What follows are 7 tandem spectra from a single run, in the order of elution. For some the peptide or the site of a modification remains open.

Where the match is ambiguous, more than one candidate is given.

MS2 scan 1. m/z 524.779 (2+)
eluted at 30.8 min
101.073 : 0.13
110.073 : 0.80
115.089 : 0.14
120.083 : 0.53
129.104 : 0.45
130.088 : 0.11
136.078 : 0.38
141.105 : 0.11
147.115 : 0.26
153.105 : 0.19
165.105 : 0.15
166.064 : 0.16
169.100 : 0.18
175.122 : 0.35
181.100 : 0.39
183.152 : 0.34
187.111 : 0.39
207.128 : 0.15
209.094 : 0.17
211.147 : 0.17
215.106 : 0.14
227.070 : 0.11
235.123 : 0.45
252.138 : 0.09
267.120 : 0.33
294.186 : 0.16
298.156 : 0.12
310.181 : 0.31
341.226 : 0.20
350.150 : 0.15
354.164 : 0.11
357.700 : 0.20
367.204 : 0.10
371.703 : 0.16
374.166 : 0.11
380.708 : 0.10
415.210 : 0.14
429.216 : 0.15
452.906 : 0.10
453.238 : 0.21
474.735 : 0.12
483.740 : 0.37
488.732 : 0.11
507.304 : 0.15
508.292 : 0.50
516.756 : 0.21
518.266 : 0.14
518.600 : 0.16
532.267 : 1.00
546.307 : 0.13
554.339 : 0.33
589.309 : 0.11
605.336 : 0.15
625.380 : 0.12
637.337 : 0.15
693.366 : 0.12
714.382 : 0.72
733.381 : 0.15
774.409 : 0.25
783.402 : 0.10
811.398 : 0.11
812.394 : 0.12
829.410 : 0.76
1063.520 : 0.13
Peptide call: none found
Precursor neutral mass: 1047.543 Da

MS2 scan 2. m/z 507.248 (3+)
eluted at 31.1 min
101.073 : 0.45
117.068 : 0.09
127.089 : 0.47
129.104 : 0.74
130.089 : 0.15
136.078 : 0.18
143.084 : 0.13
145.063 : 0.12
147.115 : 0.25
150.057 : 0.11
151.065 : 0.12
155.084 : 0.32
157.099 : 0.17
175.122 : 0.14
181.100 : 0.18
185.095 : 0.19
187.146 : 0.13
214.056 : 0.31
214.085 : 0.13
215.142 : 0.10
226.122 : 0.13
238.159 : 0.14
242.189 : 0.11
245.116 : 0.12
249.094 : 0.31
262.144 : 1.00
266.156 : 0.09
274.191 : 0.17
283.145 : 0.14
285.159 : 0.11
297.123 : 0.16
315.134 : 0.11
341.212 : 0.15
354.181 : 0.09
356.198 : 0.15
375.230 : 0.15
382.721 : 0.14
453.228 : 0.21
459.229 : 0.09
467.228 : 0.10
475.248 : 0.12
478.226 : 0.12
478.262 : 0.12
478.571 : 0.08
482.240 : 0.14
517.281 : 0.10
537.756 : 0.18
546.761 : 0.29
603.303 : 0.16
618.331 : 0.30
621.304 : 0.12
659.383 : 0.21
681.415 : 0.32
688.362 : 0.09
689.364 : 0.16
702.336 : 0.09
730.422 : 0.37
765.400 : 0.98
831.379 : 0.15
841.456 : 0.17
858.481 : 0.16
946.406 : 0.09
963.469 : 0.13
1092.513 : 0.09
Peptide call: SGST[Dehydrated]IETTMRPDDK (possible); SGS[Dehydrated]TIETTMRPDDK (unlikely)
The doubt is over which residue is modified.
Organism: Brochothrix thermosphacta; Precursor neutral mass: 1518.722 Da
Annotated peaks (top candidate):
101.073 : 0.45 unknown
117.068 : 0.09 a2
127.089 : 0.47 unknown
129.104 : 0.74 y1-H2O
130.089 : 0.15 y1-NH3
136.078 : 0.18 unknown
143.084 : 0.13 unknown
145.063 : 0.12 b2
147.115 : 0.25 y1
150.057 : 0.11 unknown
151.065 : 0.12 unknown
155.084 : 0.32 unknown
157.099 : 0.17 unknown
175.122 : 0.14 unknown
181.100 : 0.18 unknown
185.095 : 0.19 unknown
187.146 : 0.13 unknown
214.056 : 0.31 unknown
214.085 : 0.13 b3-H2O
215.142 : 0.10 unknown
226.122 : 0.13 unknown
238.159 : 0.14 unknown
242.189 : 0.11 unknown
245.116 : 0.12 y2-NH3
249.094 : 0.31 unknown
262.144 : 1.00 y2
266.156 : 0.09 unknown
274.191 : 0.17 unknown
283.145 : 0.14 unknown
285.159 : 0.11 unknown
297.123 : 0.16 b4-H2O
315.134 : 0.11 b4
341.212 : 0.15 unknown
354.181 : 0.09 unknown
356.198 : 0.15 unknown
375.230 : 0.15 unknown
382.721 : 0.14 unknown
453.228 : 0.21 unknown
459.229 : 0.09 y12+++
467.228 : 0.10 unknown
475.248 : 0.12 unknown
478.226 : 0.12 unknown
478.262 : 0.12 unknown
478.571 : 0.08 unknown
482.240 : 0.14 y8++
517.281 : 0.10 unknown
537.756 : 0.18 y9-H2O++
546.761 : 0.29 y9++
603.303 : 0.16 y10++
618.331 : 0.30 unknown
621.304 : 0.12 unknown
659.383 : 0.21 unknown
681.415 : 0.32 unknown
688.362 : 0.09 unknown
689.364 : 0.16 unknown
702.336 : 0.09 unknown
730.422 : 0.37 unknown
765.400 : 0.98 unknown
831.379 : 0.15 unknown
841.456 : 0.17 unknown
858.481 : 0.16 unknown
946.406 : 0.09 unknown
963.469 : 0.13 y8
1092.513 : 0.09 y9

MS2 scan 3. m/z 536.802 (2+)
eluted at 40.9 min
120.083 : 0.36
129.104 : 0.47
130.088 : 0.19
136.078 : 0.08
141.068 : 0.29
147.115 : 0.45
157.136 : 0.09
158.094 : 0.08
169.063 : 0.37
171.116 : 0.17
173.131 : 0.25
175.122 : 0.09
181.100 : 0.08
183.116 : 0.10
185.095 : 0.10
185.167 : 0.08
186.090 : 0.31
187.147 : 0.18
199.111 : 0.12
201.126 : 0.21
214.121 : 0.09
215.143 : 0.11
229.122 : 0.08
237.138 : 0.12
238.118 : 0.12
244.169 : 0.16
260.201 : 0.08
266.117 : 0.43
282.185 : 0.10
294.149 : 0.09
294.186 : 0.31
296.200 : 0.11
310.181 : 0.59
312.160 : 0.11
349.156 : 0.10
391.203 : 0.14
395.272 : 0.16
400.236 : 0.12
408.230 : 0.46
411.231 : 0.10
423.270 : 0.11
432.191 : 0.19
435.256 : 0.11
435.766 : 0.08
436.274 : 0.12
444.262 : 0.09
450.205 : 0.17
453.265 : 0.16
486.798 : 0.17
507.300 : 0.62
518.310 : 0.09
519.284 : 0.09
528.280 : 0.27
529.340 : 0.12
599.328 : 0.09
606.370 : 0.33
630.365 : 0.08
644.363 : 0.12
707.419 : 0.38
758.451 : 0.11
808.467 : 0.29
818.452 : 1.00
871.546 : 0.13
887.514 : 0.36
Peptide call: ANPT[Dehydrated]TVVNFK (possible)
Precursor neutral mass: 1071.589 Da
Annotated peaks:
120.083 : 0.36 F immonium
129.104 : 0.47 y1-H2O
130.088 : 0.19 y1-NH3
136.078 : 0.08 unknown
141.068 : 0.29 unknown
147.115 : 0.45 y1
157.136 : 0.09 unknown
158.094 : 0.08 a2
169.063 : 0.37 b2-NH3
171.116 : 0.17 unknown
173.131 : 0.25 int(TV-CO)
175.122 : 0.09 unknown
181.100 : 0.08 int(PT[Dehydrated])
183.116 : 0.10 int(TV-H2O)
185.095 : 0.10 int(T[Dehydrated]T)
185.167 : 0.08 unknown
186.090 : 0.31 b2
187.147 : 0.18 unknown
199.111 : 0.12 unknown
201.126 : 0.21 int(TV)
214.121 : 0.09 int(VN)
215.143 : 0.11 unknown
229.122 : 0.08 unknown
237.138 : 0.12 unknown
238.118 : 0.12 unknown
244.169 : 0.16 unknown
260.201 : 0.08 unknown
266.117 : 0.43 b3-NH3
282.185 : 0.10 unknown
294.149 : 0.09 unknown
294.186 : 0.31 y2
296.200 : 0.11 unknown
310.181 : 0.59 unknown
312.160 : 0.11 unknown
349.156 : 0.10 b4-NH3
391.203 : 0.14 y3-NH3
395.272 : 0.16 unknown
400.236 : 0.12 unknown
408.230 : 0.46 y3
411.231 : 0.10 unknown
423.270 : 0.11 unknown
432.191 : 0.19 unknown
435.256 : 0.11 y8-H2O++
435.766 : 0.08 unknown
436.274 : 0.12 unknown
444.262 : 0.09 y8++
450.205 : 0.17 b5-NH3
453.265 : 0.16 unknown
486.798 : 0.17 unknown
507.300 : 0.62 y4
518.310 : 0.09 unknown
519.284 : 0.09 unknown
528.280 : 0.27 unknown
529.340 : 0.12 unknown
599.328 : 0.09 unknown
606.370 : 0.33 y5
630.365 : 0.08 unknown
644.363 : 0.12 unknown
707.419 : 0.38 y6
758.451 : 0.11 unknown
808.467 : 0.29 unknown
818.452 : 1.00 unknown
871.546 : 0.13 unknown
887.514 : 0.36 y8

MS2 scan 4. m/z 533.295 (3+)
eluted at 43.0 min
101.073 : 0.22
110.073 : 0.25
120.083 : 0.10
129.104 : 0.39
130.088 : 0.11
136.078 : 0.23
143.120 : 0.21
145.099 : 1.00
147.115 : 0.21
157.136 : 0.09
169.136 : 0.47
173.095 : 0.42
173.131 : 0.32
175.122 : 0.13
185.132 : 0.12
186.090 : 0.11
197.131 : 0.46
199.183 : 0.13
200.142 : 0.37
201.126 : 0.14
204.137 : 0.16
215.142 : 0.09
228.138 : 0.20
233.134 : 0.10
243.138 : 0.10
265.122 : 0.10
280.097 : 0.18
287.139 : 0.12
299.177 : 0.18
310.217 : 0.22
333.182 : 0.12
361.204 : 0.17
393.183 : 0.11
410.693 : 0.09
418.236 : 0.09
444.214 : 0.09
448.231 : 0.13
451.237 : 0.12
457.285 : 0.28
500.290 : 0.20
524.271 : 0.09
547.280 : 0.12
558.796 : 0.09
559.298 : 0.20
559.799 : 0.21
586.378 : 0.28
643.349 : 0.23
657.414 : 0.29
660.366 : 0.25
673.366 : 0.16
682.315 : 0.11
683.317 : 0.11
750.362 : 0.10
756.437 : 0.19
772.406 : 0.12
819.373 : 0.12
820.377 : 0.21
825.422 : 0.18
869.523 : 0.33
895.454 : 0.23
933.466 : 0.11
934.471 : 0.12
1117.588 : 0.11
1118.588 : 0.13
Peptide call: AGLKPN[Deamidated]DQILEVDGK (possible); AGLKPNDQ[Deamidated]ILEVDGK (unlikely)
The doubt is over which residue is modified.
Precursor neutral mass: 1596.863 Da
Annotated peaks (top candidate):
101.073 : 0.22 a2
110.073 : 0.25 unknown
120.083 : 0.10 unknown
129.104 : 0.39 y1-H2O
130.088 : 0.11 y1-NH3
136.078 : 0.23 unknown
143.120 : 0.21 unknown
145.099 : 1.00 unknown
147.115 : 0.21 y1
157.136 : 0.09 unknown
169.136 : 0.47 unknown
173.095 : 0.42 unknown
173.131 : 0.32 unknown
175.122 : 0.13 unknown
185.132 : 0.12 unknown
186.090 : 0.11 unknown
197.131 : 0.46 unknown
199.183 : 0.13 unknown
200.142 : 0.37 unknown
201.126 : 0.14 unknown
204.137 : 0.16 y2
215.142 : 0.09 unknown
228.138 : 0.20 unknown
233.134 : 0.10 unknown
243.138 : 0.10 unknown
265.122 : 0.10 unknown
280.097 : 0.18 unknown
287.139 : 0.12 unknown
299.177 : 0.18 unknown
310.217 : 0.22 unknown
333.182 : 0.12 unknown
361.204 : 0.17 unknown
393.183 : 0.11 unknown
410.693 : 0.09 unknown
418.236 : 0.09 y4
444.214 : 0.09 unknown
448.231 : 0.13 unknown
451.237 : 0.12 unknown
457.285 : 0.28 unknown
500.290 : 0.20 unknown
524.271 : 0.09 unknown
547.280 : 0.12 y5
558.796 : 0.09 unknown
559.298 : 0.20 unknown
559.799 : 0.21 unknown
586.378 : 0.28 unknown
643.349 : 0.23 unknown
657.414 : 0.29 unknown
660.366 : 0.25 y6
673.366 : 0.16 unknown
682.315 : 0.11 unknown
683.317 : 0.11 unknown
750.362 : 0.10 unknown
756.437 : 0.19 unknown
772.406 : 0.12 unknown
819.373 : 0.12 unknown
820.377 : 0.21 unknown
825.422 : 0.18 b8
869.523 : 0.33 unknown
895.454 : 0.23 unknown
933.466 : 0.11 unknown
934.471 : 0.12 unknown
1117.588 : 0.11 unknown
1118.588 : 0.13 unknown

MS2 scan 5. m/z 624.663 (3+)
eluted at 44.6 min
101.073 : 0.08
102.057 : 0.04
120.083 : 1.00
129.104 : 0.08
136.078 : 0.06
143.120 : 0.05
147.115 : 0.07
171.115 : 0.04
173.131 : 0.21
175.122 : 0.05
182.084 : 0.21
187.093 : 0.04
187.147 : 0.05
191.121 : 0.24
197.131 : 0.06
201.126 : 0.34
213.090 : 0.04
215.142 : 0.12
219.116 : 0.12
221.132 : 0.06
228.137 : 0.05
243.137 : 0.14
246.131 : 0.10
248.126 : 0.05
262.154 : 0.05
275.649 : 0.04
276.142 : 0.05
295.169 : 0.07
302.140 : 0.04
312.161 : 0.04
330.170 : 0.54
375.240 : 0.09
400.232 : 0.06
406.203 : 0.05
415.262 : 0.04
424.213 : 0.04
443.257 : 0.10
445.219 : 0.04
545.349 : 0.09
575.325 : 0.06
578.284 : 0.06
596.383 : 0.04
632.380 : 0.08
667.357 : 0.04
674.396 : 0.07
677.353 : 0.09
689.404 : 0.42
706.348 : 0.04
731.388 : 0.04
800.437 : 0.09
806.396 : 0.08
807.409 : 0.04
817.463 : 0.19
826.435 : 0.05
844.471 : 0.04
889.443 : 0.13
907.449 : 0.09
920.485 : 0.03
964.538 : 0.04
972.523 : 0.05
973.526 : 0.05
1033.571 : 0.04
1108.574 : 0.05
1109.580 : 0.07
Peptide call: HPM[Oxidation]PVVETFQGSGIISR with an M+1 precursor (probable)
Formula: C82H131N23O25S; Monoisotopic mass: 1869.9407 Da; Explained intensity: 61%; Bonds covered: 11 of 16; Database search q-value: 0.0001; Precursor neutral mass: 1870.967 Da (M+1 peak); Residues whose order the peaks leave open: H1-V5, G13-I14
Annotated peaks:
101.073 : 0.08 Q immonium
102.057 : 0.04 E immonium
120.083 : 1.00 F immonium
129.104 : 0.08 unknown
136.078 : 0.06 unknown
143.120 : 0.05 int(GI-CO)
147.115 : 0.07 unknown
171.115 : 0.04 int(GI)
173.131 : 0.21 int(IS-CO)
175.122 : 0.05 y1
182.084 : 0.21 unknown
187.093 : 0.04 unknown
187.147 : 0.05 unknown
191.121 : 0.24 unknown
197.131 : 0.06 int(PV)
201.126 : 0.34 int(IS)
213.090 : 0.04 unknown
215.142 : 0.12 unknown
219.116 : 0.12 unknown
221.132 : 0.06 unknown
228.137 : 0.05 unknown
243.137 : 0.14 unknown
246.131 : 0.10 unknown
248.126 : 0.05 unknown
262.154 : 0.05 y2
275.649 : 0.04 unknown
276.142 : 0.05 unknown
295.169 : 0.07 unknown
302.140 : 0.04 unknown
312.161 : 0.04 int(VET-H2O)
330.170 : 0.54 int(VET)
375.240 : 0.09 y3
400.232 : 0.06 y8-H2O++
406.203 : 0.05 unknown
415.262 : 0.04 unknown
424.213 : 0.04 unknown
443.257 : 0.10 unknown
445.219 : 0.04 b8-H2O++
545.349 : 0.09 y5
575.325 : 0.06 unknown
578.284 : 0.06 b5
596.383 : 0.04 unknown
632.380 : 0.08 y6
667.357 : 0.04 unknown
674.396 : 0.07 unknown
677.353 : 0.09 b6
689.404 : 0.42 y7
706.348 : 0.04 unknown
731.388 : 0.04 unknown
800.437 : 0.09 y8-NH3
806.396 : 0.08 b7
807.409 : 0.04 unknown
817.463 : 0.19 y8
826.435 : 0.05 unknown
844.471 : 0.04 unknown
889.443 : 0.13 b8-H2O
907.449 : 0.09 b8
920.485 : 0.03 unknown
964.538 : 0.04 y9
972.523 : 0.05 unknown
973.526 : 0.05 unknown
1033.571 : 0.04 unknown
1108.574 : 0.05 unknown
1109.580 : 0.07 unknown

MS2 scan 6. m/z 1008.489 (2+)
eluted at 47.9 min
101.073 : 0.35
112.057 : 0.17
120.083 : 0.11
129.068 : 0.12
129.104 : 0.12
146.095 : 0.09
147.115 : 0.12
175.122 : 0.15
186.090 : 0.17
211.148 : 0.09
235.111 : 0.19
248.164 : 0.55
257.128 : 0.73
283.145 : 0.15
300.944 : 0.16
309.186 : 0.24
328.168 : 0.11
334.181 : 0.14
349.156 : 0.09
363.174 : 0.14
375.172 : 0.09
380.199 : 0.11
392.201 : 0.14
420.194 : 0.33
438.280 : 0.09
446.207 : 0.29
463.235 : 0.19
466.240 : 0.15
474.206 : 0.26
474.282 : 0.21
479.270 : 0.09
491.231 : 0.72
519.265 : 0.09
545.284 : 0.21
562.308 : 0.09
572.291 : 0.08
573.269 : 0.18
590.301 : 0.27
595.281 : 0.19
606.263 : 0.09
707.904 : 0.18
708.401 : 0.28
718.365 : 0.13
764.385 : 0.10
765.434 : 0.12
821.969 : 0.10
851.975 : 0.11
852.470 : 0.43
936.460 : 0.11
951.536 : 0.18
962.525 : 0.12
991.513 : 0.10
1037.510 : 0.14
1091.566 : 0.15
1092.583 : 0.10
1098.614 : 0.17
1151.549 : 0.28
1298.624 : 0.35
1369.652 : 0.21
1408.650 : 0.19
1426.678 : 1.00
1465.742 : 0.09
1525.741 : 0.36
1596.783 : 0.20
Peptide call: AGQYAVGAFNTNNLEW[Dioxidation]TK (probable)
Formula: C89H130N24O30; Monoisotopic mass: 2014.9385 Da; Explained intensity: 63%; Bonds covered: 14 of 17; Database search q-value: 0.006; Precursor neutral mass: 2014.963 Da; Residues whose order the peaks leave open: A1-G2, N12-L14
Annotated peaks:
101.073 : 0.35 a2
112.057 : 0.17 unknown
120.083 : 0.11 F immonium
129.068 : 0.12 b2
129.104 : 0.12 y1-H2O
146.095 : 0.09 unknown
147.115 : 0.12 y1
175.122 : 0.15 unknown
186.090 : 0.17 int(GQ)
211.148 : 0.09 unknown
235.111 : 0.19 int(YA)
248.164 : 0.55 y2
257.128 : 0.73 b3
283.145 : 0.15 unknown
300.944 : 0.16 unknown
309.186 : 0.24 unknown
328.168 : 0.11 unknown
334.181 : 0.14 int(YAV)
349.156 : 0.09 int(GQY)
363.174 : 0.14 int(QYA)
375.172 : 0.09 unknown
380.199 : 0.11 unknown
392.201 : 0.14 a4
420.194 : 0.33 b4
438.280 : 0.09 unknown
446.207 : 0.29 unknown
463.235 : 0.19 a5
466.240 : 0.15 y3
474.206 : 0.26 b5-NH3
474.282 : 0.21 unknown
479.270 : 0.09 unknown
491.231 : 0.72 b5
519.265 : 0.09 unknown
545.284 : 0.21 unknown
562.308 : 0.09 a6
572.291 : 0.08 b6-H2O
573.269 : 0.18 b6-NH3
590.301 : 0.27 b6
595.281 : 0.19 y4
606.263 : 0.09 unknown
707.904 : 0.18 unknown
708.401 : 0.28 unknown
718.365 : 0.13 b8
764.385 : 0.10 unknown
765.434 : 0.12 unknown
821.969 : 0.10 unknown
851.975 : 0.11 unknown
852.470 : 0.43 unknown
936.460 : 0.11 y7
951.536 : 0.18 unknown
962.525 : 0.12 unknown
991.513 : 0.10 unknown
1037.510 : 0.14 y8
1091.566 : 0.15 unknown
1092.583 : 0.10 unknown
1098.614 : 0.17 unknown
1151.549 : 0.28 y9
1298.624 : 0.35 y10
1369.652 : 0.21 y11
1408.650 : 0.19 unknown
1426.678 : 1.00 y12
1465.742 : 0.09 unknown
1525.741 : 0.36 y13
1596.783 : 0.20 y14

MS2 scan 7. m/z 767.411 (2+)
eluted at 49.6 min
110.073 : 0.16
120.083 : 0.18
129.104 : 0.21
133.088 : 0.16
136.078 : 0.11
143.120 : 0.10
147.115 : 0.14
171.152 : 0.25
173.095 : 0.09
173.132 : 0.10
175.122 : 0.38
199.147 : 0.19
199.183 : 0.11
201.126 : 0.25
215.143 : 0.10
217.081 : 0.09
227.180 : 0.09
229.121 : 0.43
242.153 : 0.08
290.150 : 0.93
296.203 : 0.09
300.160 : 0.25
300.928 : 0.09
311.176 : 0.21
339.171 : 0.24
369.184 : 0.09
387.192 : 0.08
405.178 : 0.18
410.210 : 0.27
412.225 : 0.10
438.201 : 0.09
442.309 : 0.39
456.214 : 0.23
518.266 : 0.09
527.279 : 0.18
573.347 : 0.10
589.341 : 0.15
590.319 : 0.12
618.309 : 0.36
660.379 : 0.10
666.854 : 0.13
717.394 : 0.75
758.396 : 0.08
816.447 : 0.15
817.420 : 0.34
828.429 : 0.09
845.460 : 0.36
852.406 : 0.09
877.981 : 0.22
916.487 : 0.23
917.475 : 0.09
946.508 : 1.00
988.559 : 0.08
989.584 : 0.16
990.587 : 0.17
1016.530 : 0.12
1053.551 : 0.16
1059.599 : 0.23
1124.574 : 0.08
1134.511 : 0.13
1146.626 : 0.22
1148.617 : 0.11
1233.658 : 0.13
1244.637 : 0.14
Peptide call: LDASSITQGATELAR with an M+1 precursor (confident)
Formula: C63H109N19O25; Monoisotopic mass: 1531.7842 Da; Explained intensity: 38%; Bonds covered: 10 of 14; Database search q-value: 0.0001; Organism: Brochothrix thermosphacta; Precursor neutral mass: 1532.807 Da (M+1 peak); Residues whose order the peaks leave open: L1-D2, T11-A14
Annotated peaks:
110.073 : 0.16 unknown
120.083 : 0.18 unknown
129.104 : 0.21 unknown
133.088 : 0.16 unknown
136.078 : 0.11 unknown
143.120 : 0.10 unknown
147.115 : 0.14 unknown
171.152 : 0.25 unknown
173.095 : 0.09 unknown
173.132 : 0.10 unknown
175.122 : 0.38 y1
199.147 : 0.19 unknown
199.183 : 0.11 unknown
201.126 : 0.25 a2
215.143 : 0.10 unknown
217.081 : 0.09 unknown
227.180 : 0.09 unknown
229.121 : 0.43 b2
242.153 : 0.08 unknown
290.150 : 0.93 unknown
296.203 : 0.09 unknown
300.160 : 0.25 b3
300.928 : 0.09 unknown
311.176 : 0.21 unknown
339.171 : 0.24 unknown
369.184 : 0.09 b4-H2O
387.192 : 0.08 b4
405.178 : 0.18 unknown
410.210 : 0.27 unknown
412.225 : 0.10 unknown
438.201 : 0.09 unknown
442.309 : 0.39 unknown
456.214 : 0.23 b5-H2O
518.266 : 0.09 unknown
527.279 : 0.18 unknown
573.347 : 0.10 unknown
589.341 : 0.15 y5
590.319 : 0.12 unknown
618.309 : 0.36 unknown
660.379 : 0.10 y6
666.854 : 0.13 unknown
717.394 : 0.75 y7
758.396 : 0.08 parent-NH3++
816.447 : 0.15 unknown
817.420 : 0.34 unknown
828.429 : 0.09 y8-NH3
845.460 : 0.36 y8
852.406 : 0.09 unknown
877.981 : 0.22 unknown
916.487 : 0.23 unknown
917.475 : 0.09 unknown
946.508 : 1.00 y9
988.559 : 0.08 unknown
989.584 : 0.16 unknown
990.587 : 0.17 unknown
1016.530 : 0.12 unknown
1053.551 : 0.16 unknown
1059.599 : 0.23 y10
1124.574 : 0.08 unknown
1134.511 : 0.13 unknown
1146.626 : 0.22 y11
1148.617 : 0.11 unknown
1233.658 : 0.13 y12
1244.637 : 0.14 unknown

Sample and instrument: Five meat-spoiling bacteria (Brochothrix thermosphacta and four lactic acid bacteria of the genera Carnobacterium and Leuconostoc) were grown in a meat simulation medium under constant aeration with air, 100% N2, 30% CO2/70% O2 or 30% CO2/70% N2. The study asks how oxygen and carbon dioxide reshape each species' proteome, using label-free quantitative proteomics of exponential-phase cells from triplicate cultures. Conditions of this sample: material: bacterial cells; medium: meat simulation medium; time: exponential growth phase. Digestion enzyme: trypsin. Precursors were fragmented using HCD; instrument: Q Exactive HF-X.